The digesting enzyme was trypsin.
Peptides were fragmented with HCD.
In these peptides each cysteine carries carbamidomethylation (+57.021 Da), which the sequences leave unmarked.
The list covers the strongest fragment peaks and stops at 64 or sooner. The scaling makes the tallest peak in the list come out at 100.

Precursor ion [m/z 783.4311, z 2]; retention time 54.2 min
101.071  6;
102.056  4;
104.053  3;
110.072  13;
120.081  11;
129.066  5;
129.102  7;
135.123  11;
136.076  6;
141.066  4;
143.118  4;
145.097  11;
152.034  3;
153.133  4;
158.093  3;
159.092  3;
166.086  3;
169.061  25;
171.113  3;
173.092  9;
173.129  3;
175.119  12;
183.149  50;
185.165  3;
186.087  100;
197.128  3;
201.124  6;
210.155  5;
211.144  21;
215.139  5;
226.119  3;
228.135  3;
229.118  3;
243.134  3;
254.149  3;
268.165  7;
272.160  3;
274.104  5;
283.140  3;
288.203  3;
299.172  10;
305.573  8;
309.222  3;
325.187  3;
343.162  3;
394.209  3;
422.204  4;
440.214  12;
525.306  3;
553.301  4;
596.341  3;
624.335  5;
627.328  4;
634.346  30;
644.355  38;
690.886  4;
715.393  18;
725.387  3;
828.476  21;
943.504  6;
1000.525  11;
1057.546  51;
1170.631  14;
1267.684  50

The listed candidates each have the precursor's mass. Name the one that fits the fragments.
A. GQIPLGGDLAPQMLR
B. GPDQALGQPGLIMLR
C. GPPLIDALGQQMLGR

Candidate A. Counting the matched b and y ions gives 14 for A, 2 for B and 1 for C.

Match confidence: 90%
Labelled peaks: 186.087 b2+ | 1057.546 y10+ | 183.149 IP-CO internal | 1267.684 y12+ | 644.355 y5+ | 634.346 y12++ | 169.061 b2-NH3+ | 211.144 IP internal | 828.476 y7+ | 715.393 y6+ | 1170.631 y11+ | 440.214 PLGGD internal | 175.119 y1+ | 1000.525 y9+ | 299.172 b3+ | 268.165 PLG internal | 101.071 imm. Q | 943.504 y8+ | 201.124 DL-CO internal | 627.328 y5-NH3+ | 143.118 LG-CO internal | 690.886 y13++ | 553.301 PLGGDL internal | 288.203 y2+ | 104.053 imm. M | 343.162 LGGD internal | 325.187 PLGG internal | 229.118 DL internal | 226.119 PQ internal | 158.093 a2+ | 171.113 LG internal | 228.135 LGG internal